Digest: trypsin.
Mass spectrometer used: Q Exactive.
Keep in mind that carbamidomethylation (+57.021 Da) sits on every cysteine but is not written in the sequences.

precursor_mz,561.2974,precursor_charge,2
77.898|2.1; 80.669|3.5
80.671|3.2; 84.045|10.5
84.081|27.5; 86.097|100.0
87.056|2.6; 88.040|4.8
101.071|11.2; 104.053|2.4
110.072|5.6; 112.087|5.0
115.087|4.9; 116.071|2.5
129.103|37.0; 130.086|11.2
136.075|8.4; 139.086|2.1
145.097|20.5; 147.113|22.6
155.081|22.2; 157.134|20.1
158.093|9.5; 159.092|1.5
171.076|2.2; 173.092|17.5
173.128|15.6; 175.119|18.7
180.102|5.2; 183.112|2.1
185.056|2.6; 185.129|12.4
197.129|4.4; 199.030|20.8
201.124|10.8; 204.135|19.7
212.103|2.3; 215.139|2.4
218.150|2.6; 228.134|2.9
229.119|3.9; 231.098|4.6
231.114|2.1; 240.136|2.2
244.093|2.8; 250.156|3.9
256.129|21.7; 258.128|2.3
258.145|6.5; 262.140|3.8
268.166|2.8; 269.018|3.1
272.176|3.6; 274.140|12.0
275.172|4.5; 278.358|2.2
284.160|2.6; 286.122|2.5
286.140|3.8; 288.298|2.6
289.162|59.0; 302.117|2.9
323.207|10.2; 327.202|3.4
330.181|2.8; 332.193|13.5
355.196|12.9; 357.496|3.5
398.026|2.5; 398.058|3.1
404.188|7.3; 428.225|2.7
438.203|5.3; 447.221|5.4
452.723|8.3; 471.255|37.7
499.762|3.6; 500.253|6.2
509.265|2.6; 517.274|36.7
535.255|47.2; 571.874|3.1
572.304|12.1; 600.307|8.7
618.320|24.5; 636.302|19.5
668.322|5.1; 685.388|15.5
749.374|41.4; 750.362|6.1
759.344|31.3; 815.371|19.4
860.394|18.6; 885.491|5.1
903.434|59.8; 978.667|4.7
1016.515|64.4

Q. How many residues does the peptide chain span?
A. Residue count: 11.

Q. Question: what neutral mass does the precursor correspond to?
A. (m/z − 1.00728) × 2 = 1120.580 Da.

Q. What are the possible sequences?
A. TATVLTPSM[Oxidation]GK 99%

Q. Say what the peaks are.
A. 86.097 is imm. L/I, 535.255 is y5, 471.255 is y5-64, 129.103 is y1-18, 84.081 is imm. K-17, 147.113 is y1, 155.081 is b2-18, 256.129 is b3-18, 145.097 is a2, 204.135 is y2, 636.302 is y6, 173.092 is b2, 685.388 is y7-64, 355.196 is b4-18, 572.304 is y6-64, 274.140 is b3, 130.086 is y1-17, 438.203 is y4, 286.140 is int TPS, 104.053 is imm. M

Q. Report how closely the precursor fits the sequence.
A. Calculated m/z 561.2972 implies an error of +0.4 ppm.

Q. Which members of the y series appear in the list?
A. y1, y2, y4, y5 and y6.

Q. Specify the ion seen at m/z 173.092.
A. The m/z 173.092 peak is b2, meaning the first 2 residues (TA), charge 1+.